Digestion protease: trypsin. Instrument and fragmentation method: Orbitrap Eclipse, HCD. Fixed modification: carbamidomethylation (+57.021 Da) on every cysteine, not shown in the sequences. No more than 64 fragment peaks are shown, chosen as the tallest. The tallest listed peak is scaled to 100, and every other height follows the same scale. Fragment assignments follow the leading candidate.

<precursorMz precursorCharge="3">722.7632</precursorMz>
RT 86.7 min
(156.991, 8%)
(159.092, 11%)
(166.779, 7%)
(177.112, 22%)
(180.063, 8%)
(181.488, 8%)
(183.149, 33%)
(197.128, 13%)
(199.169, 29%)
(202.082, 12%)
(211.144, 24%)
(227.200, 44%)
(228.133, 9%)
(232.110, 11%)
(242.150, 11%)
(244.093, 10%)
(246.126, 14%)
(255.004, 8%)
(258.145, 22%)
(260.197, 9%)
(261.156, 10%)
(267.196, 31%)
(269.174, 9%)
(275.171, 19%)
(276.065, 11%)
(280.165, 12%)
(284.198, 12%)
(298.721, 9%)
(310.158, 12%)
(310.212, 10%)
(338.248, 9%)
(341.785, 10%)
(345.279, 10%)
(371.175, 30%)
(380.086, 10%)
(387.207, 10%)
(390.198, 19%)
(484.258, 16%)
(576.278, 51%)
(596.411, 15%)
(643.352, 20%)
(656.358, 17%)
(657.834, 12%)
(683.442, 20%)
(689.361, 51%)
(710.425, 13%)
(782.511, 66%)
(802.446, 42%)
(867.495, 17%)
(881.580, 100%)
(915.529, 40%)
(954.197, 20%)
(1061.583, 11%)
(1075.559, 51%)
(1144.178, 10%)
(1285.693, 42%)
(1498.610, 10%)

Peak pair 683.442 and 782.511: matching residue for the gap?
Gap 99.069: valine (V), residue mass 99.068.

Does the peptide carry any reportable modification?
No reportable modification.

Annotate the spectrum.
b8+ 881.580; b7+ 782.511; y5+ 689.361; y8+ 1075.559; y4+ 576.278; y10+ 1285.693; y6+ 802.446; y7+ 915.529; int(PI-CO) 183.149; int(PIC) 371.175; int(PI) 211.144; y2-NH3+ 258.145; b3-NH3++ 177.112; y10++ 643.352; b6+ 683.442; y3+ 390.198; y2+ 275.171; int(PICL) 484.258; b5+ 596.411; int(PICLII) 710.425; int(VP) 197.128; int(LQ) 242.150; imm W 159.092; int(DQ) 244.093; int(VPI) 310.212; int(ICL) 387.207

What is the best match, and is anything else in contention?
- KLQLLSVVPICLIIWDQK (99%)